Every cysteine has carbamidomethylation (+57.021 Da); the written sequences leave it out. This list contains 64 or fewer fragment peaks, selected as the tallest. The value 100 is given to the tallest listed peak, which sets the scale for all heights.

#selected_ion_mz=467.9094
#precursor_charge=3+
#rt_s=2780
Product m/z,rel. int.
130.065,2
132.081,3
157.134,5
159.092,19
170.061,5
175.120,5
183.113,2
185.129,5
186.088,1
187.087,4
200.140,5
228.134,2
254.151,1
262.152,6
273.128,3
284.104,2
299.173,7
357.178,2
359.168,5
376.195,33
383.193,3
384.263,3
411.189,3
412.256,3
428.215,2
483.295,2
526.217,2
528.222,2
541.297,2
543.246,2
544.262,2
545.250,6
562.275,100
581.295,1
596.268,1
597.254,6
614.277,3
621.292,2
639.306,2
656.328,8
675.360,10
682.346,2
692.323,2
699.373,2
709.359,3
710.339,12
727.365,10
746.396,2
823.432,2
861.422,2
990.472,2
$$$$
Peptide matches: {"IANIQ(+0.98)DAIWNSR": "99%"}
PTMs: deamidation on Q5
Theoretical neutral mass: 1400.7048 Da
Intensity explained: 84%
Protein match: Toll-like receptor 5 (TLR5, O60602)
Protein's organism: Homo sapiens
Precursor neutral mass: 1400.706 Da
Order taken from the database: I1-A2
Peak identities:
ion	m/z
y4	562.275
y3	376.195
imm. W	159.092
b7-NH3	710.339
y5	675.360
b7	727.365
b6	656.328
b3	299.173
y2	262.152
y4-NH3	545.250
a2	157.134
b2	185.129
int. NI-CO	200.140
y1	175.120
y3-NH3	359.168
a4	384.263
b7-H2O	709.359
b4	412.256
y4-NH3++	273.128
b6-NH3	639.306
y4-H2O	544.262
int. NI	228.134
int. ANIQ(+0.98)	428.215
y8	990.472
y6	746.396
a7	699.373
y7	861.422
int. NIQ(+0.98)	357.178
b5	541.297
int. AN	186.088

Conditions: Sampled organism(s): Homo sapiens. Digestion protease: trypsin. Fragmentation | HCD.